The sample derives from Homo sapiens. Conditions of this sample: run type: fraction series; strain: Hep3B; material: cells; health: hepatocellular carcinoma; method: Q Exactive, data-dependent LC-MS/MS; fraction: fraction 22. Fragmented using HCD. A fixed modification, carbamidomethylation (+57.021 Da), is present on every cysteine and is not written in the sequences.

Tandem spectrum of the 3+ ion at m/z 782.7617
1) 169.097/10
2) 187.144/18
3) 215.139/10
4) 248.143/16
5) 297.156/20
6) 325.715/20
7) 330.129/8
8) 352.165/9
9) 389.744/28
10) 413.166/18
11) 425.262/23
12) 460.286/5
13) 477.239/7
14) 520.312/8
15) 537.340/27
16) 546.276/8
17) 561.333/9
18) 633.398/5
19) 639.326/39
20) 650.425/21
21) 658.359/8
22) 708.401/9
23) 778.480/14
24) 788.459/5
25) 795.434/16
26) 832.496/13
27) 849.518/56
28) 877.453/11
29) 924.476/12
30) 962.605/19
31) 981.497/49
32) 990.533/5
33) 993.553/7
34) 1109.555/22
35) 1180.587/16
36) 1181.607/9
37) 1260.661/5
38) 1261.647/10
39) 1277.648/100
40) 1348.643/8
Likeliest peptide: (carb)-M(ox)LLQVLQALPAQGESFTTLAR
Confidence: good
Elemental formula: C103H172N28O32S; Monoisotopic mass: 2345.2413 Da; Precursor mass error: +9.3 ppm; Matched intensity: 49%; Protein: DNA-directed RNA polymerase, mitochondrial (POLRMT, O00411); Position in protein: 482-502; Neutral mass: 2345.263 Da; Order not fixed by the main ion series: M1-L9, T18-R21
Fragment ions:
169.097 internal-PA
187.144 internal-TL-CO
215.139 internal-TL
297.156 internal-PAQ
460.286 y4
546.276 y10-H2O^2
561.333 y5
639.326 y12^2
708.401 y6
795.434 y7
924.476 y8
981.497 y9
1109.555 y10
1180.587 y11
1277.648 y12